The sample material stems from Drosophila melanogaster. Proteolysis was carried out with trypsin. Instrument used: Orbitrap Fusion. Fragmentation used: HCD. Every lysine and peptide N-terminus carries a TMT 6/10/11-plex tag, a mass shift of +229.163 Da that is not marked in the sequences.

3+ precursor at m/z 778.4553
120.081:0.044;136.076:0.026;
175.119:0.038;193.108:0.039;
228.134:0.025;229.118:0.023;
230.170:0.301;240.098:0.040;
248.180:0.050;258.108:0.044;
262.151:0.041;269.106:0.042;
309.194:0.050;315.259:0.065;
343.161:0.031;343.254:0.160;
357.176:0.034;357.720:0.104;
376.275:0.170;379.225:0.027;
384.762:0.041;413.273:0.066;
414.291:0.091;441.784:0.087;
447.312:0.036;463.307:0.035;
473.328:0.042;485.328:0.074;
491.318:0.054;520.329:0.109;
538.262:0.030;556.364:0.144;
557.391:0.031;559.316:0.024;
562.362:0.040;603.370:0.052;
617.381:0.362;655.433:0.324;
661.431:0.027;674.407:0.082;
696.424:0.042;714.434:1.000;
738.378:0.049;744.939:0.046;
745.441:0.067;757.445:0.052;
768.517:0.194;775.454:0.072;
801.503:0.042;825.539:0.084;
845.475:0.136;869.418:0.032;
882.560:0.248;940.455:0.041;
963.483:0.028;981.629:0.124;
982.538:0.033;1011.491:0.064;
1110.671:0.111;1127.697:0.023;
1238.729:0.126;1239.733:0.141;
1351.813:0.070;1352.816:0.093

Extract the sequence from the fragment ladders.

Neutral mass 2332.344 Da (precursor m/z 778.4553, 3+).

The y series is read from the C-terminus and starts from water plus a proton (19.018):
y1 376.275: +357.257 = K(+229.16)
y2 463.307: +87.032 = S
y3 520.329: +57.022 = G
y4 617.381: +97.052 = P
y5 714.434: +97.053 = P
y6 845.475: +131.041 = M
y7 982.538: +137.063 = H
Spacing between the final y ion and MH+: 1350.81 = a gap that this step does not resolve

Start at 1.007 (a proton) and follow the b series from the N-terminus:
b1 343.254: +342.247 = L/I with the terminal +229.16
b2 414.291: +71.037 = A
b3 485.328: +71.037 = A
b4 556.364: +71.036 = A
b5 655.433: +99.069 = V
b6 768.517: +113.084 = L/I
b7 825.539: +57.022 = G
b8 882.560: +57.021 = G
b9 981.629: +99.069 = V
b10 1110.671: +129.042 = E
b11 1238.729: +128.058 = Q
b12 1351.813: +113.084 = L/I

The peptide assignment is LAAAVLGGVEQIHMPPGSK, for which the calculated mass is 2332.334 Da. Caveat: nothing in these steps tells L from I.

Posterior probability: 0.99
Ion assignments: 228.134 (int. LGG), 229.118 (int. VE), 230.170 (cleaved tag), 240.098 (int. EQ-18), 258.108 (int. EQ), 269.106 (int. HM), 309.194 (y4^2), 315.259 (a1), 343.161 (int. GGVE), 343.254 (b1), 357.176 (int. VEQ), 357.720 (y5^2), 376.275 (y1), 414.291 (b2), 463.307 (y2), 485.328 (b3), 520.329 (y3), 556.364 (b4), 617.381 (y4), 655.433 (b5), 696.424 (y5-18), 714.434 (y5), 744.939 (b13^2), 745.441 (b13^2 iso1), 768.517 (b6), 825.539 (b7), 845.475 (y6), 882.560 (b8), 981.629 (b9), 982.538 (y7), 1110.671 (b10), 1238.729 (b11), 1239.733 (b11 iso1), 1351.813 (b12), 1352.816 (b12 iso1)